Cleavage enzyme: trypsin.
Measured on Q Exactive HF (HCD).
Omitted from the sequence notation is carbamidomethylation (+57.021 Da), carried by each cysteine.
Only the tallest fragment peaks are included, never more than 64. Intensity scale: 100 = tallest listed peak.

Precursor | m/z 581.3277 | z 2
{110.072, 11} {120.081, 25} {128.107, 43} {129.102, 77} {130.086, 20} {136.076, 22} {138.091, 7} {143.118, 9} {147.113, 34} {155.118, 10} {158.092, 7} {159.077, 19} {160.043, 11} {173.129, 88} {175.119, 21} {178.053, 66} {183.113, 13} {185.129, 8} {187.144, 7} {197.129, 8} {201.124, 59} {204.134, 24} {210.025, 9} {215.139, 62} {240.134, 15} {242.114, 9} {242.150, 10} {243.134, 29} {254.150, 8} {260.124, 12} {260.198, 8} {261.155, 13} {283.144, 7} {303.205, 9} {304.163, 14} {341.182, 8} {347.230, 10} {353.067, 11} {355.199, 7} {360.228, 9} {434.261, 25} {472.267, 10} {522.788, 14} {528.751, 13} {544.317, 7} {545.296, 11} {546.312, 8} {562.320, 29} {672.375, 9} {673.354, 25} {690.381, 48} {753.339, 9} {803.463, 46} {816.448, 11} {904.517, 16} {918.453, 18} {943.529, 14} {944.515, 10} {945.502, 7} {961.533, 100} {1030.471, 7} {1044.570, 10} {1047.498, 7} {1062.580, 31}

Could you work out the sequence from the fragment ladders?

Charge 2+ and m/z 581.3277 put the neutral mass of the precursor at 1160.641 Da.

y ions: C-terminus first, starting mass water plus a proton (19.018):
y1 147.113: +128.095 = K
y2 260.198: +113.085 = L/I
y3 347.230: +87.032 = S
y4 434.261: +87.031 = S
y5 562.320: +128.059 = Q
y6 690.381: +128.061 = Q
y7 803.463: +113.082 = L/I
y8 904.517: +101.054 = T
y9 961.533: +57.016 = G
y10 1062.580: +101.047 = T
Gap from the last y ion to MH+: 99.07 = V

The spectrum matches VTGTLQQSSLK, whose calculated mass is 1160.640 Da. The mass differences alone cannot distinguish L from I.

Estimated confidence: 0.99
Assignments: 147.113 [y1], 260.198 [y2], 347.230 [y3], 434.261 [y4], 562.320 [y5], 690.381 [y6], 803.463 [y7], 904.517 [y8], 961.533 [y9], 1062.580 [y10], 201.124 [b2], 129.102 [y1-H2O], 130.086 [y1-NH3], 545.296 [y5-NH3], 673.354 [y6-NH3], 943.529 [y9-H2O], 944.515 [y9-NH3], 472.267 [y9-H2O++], 1044.570 [y10-H2O], 522.788 [y10-H2O++], 183.113 [b2-H2O], 240.134 [b3-H2O], 341.182 [b4-H2O], 173.129 [a2], 159.077 [internal TG], 187.144 [internal TL-CO], 197.129 [internal TL-H2O], 215.139 [internal TL], 242.114 [internal TGT-H2O], 242.150 [internal LQ], 260.124 [internal TGT]